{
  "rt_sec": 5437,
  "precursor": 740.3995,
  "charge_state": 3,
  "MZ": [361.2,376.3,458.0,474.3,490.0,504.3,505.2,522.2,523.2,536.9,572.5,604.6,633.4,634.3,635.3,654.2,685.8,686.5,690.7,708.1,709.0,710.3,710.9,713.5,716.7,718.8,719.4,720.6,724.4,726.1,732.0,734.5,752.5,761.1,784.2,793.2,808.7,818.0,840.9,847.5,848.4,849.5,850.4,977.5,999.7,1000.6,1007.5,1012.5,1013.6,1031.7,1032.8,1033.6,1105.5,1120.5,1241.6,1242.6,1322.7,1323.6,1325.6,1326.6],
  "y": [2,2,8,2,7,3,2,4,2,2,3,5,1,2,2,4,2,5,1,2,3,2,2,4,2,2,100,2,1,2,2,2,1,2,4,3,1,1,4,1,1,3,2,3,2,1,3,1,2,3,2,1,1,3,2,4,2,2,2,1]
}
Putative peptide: [+229.1629]-K[+229.1629]M[+15.9949]EDASAYLTLPSYR (prob. 90%)
Molecular formula: C93[13C]8H161N21[15N]2O30S | Monoisotopic mass: 2218.1710 Da | Share of listed intensity explained: 54% | Backbone bonds with an ion: 4 of 14 | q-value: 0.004 | Protein: Dedicator of cytokinesis protein 2 (DOCK2, Q92608) | Order not fixed by the main ion series: K1-D4, A5-A7, Y8-T10, P12-R15
Fragment matches:
| m/z | ion |
|---|---|
| 490.0 | b4++ |
| 504.3 | y4-H2O |
| 522.2 | y4 |
| 604.6 | b7++ |
| 719.4 | y6-NH3 |
| 720.6 | y6-NH3 isotope |
| 793.2 | b10++ |
| 1031.7 | b5-H2O |
| 1032.8 | b5-H2O isotope |
| 1241.6 | y11 |

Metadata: Biological source: Homo sapiens. The sample: run type: fraction series; strain: Jurkat; material: cells; health: T-cell acute lymphoblastic leukemia cell line; time: 4 hours; tmt channels: vehicle (DMSO) x3, ALV1 1 µM, ALV2 1 µM; fraction: 4. The protein sample was treated with trypsin for digestion. The mass spectrometer used was Orbitrap Fusion Lumos, with CID as the fragmentation method. Fragment m/z values are accurate only to about 0.5.